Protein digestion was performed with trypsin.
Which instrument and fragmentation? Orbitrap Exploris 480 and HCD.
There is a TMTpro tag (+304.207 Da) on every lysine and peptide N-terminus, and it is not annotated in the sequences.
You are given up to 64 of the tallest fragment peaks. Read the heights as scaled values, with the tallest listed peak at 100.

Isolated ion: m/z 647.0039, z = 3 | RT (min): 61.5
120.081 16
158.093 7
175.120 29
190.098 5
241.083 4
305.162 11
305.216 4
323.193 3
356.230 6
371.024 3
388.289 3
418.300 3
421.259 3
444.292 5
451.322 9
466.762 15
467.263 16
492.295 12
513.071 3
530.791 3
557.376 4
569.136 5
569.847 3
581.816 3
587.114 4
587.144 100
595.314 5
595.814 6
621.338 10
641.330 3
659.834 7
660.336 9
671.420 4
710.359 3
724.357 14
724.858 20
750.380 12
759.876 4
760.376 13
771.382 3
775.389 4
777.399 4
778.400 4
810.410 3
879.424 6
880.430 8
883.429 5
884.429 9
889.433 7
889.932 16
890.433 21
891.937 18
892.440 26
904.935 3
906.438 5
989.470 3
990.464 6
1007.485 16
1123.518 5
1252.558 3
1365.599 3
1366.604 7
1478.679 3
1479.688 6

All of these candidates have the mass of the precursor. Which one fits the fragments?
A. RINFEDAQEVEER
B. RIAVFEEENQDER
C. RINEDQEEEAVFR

Option: C; peptide: RINEDQEEEAVFR.

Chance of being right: 99%
Identified fragments:
ion	m/z
F immonium	120.081
y1-NH3	158.093
y1	175.120
y2-NH3	305.162
intact tag	305.216
y3	421.259
b5^2	466.762
b5^2+i	467.263
y4	492.295
b6^2	530.791
b2-NH3	557.376
b7^2	595.314
b7^2+i	595.814
y5	621.338
p-NH3^3	641.330
b8^2	659.834
b8^2+i	660.336
b3-NH3	671.420
b9^2	724.357
b9^2+i	724.858
y6	750.380
b10^2	759.876
y7	879.424
y8-H2O	989.470
y8-NH3	990.464
y8	1007.485
y11	1365.599
y12	1478.679